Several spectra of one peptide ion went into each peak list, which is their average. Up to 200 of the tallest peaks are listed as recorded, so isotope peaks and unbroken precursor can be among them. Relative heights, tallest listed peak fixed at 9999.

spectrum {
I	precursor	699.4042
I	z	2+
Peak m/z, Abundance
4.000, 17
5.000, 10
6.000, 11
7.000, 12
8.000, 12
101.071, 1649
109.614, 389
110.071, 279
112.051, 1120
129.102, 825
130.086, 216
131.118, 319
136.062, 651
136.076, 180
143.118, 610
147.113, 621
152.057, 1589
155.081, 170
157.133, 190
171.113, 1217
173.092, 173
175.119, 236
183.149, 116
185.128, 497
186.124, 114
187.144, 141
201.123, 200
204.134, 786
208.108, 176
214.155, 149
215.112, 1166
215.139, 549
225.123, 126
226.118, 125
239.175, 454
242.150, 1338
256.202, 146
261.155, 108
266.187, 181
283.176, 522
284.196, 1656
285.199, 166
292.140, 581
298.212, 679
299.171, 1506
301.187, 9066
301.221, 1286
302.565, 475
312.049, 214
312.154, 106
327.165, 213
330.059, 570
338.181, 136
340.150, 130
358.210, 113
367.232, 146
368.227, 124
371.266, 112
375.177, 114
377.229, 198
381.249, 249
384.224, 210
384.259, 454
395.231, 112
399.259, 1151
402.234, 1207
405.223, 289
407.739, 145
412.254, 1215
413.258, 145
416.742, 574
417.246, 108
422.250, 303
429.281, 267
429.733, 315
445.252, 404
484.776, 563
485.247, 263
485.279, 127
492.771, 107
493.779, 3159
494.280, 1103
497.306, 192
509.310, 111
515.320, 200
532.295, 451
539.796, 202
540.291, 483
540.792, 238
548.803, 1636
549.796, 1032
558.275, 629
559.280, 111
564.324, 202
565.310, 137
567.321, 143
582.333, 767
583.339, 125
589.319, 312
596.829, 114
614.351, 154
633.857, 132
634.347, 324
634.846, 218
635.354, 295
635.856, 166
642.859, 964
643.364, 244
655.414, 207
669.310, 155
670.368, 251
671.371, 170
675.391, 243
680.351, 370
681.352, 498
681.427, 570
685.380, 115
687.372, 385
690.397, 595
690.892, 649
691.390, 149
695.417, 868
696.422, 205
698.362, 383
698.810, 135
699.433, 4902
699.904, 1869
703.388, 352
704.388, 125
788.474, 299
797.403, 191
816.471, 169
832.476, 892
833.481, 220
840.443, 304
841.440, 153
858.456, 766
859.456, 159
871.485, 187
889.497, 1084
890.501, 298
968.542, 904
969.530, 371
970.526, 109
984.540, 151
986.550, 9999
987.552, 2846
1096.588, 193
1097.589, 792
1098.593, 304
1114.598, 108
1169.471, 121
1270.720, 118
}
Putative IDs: {"IGIQPGHI[Oxidation]HKPGK": "near certain"}
Formula: C63H104N20O16
Cleavages seen: 10 of 12
Protein: Succinate--CoA ligase [ADP-forming] subunit alpha (sucD, P0AGE9)
Protein positions: 135-147
Order taken from the database: G6-H7, I8-H9
Peak labels: immonium Q 101.071, immonium H 110.071, y1-H2O 129.102, y1-NH3 130.086, a2 143.118, y1 147.113, internal-PG 155.081, b2 171.113, y2-H2O 186.124, y2 204.134, internal-IQ-CO 214.155, internal-QP 226.118, internal-IQ 242.150, a3 256.202, b3-H2O 266.187, y3-H2O 283.176, b3 284.196, b3 iso1 285.199, internal-PGH 292.140, internal-GIQ 299.171, y3 301.187, a4 384.259, b4-NH3 395.231, b4 412.254, b4 iso1 413.258, y4 429.281, y8++ 445.252, y9++ 493.779, y9++ iso1 494.280, b5 509.310, internal-HI[Oxidation]HK 532.295, internal-PGHI[Oxidation]H 558.275, internal-PGHI[Oxidation]H iso1 559.280, y11++ 614.351, y12-NH3++ 634.347, y12-NH3++ iso1 634.846, y12-NH3++ iso2 635.354, y12-NH3++ iso3 635.856, y12++ 642.859, y12++ iso1 643.364, a7 675.391, b7-H2O 685.380, prec-H2O++ 690.397, prec-NH3++ 690.892, prec-NH3++ iso1 691.390, y6 695.417, y6 iso1 696.422, b7 703.388, b7 iso1 704.388, y8 889.497, y8 iso1 890.501, b9 969.530, b9 iso1 970.526, y9 986.550, y9 iso1 987.552

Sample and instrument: Sample species: Escherichia coli. Fragmentation mode: HCD.